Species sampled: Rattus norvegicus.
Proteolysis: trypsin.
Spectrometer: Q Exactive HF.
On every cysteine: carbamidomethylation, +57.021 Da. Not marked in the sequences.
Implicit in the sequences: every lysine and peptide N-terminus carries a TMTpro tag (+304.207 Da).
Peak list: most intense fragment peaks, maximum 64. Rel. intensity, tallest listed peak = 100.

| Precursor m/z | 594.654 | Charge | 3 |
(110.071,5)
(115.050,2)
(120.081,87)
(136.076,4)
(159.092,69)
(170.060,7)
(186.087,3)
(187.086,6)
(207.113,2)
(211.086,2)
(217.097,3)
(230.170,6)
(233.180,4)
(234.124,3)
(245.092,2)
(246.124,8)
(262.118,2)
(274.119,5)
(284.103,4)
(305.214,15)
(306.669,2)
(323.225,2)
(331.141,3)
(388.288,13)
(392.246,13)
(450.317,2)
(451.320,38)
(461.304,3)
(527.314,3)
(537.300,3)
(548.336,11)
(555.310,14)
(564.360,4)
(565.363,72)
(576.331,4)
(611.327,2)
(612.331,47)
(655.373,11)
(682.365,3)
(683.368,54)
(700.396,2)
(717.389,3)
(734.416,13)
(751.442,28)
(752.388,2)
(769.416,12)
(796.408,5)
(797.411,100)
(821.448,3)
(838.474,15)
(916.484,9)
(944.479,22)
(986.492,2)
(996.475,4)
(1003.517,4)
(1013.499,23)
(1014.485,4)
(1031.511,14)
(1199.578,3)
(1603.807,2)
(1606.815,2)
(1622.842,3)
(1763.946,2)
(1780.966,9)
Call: SYGANFSWNK (0.99)
Molecular formula: C70[13C]14H122N16[15N]4O22 | Calculated monoisotopic mass: 1780.9394 Da | Intensity explained: 86% | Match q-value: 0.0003 | Protein match: NADH dehydrogenase [ubiquinone] iron-sulfur protein 4, mitochondrial (Ndufs4, Q5XIF3) | Order not fixed by the main ion series: none
Fragment ions:
797.411  b5
120.081  imm F
565.363  y2
159.092  imm W
683.368  b4
612.331  b3
451.320  y1
751.442  y3
1013.499  b7-H2O
944.479  b6
838.474  y4
305.214  intact tag
555.310  b2
1031.511  b7
392.246  b1
734.416  y3-NH3
769.416  a5
655.373  a4
548.336  y2-NH3
916.484  a6
246.124  int(SW-CO)
274.119  int(SW)
1014.485  b7-NH3
1003.517  a7
136.076  imm Y
186.087  int(AN)
537.300  b2-H2O
527.314  a2
234.124  int(NF-CO)
821.448  y4-NH3
1199.578  b8-H2O
262.118  int(NF)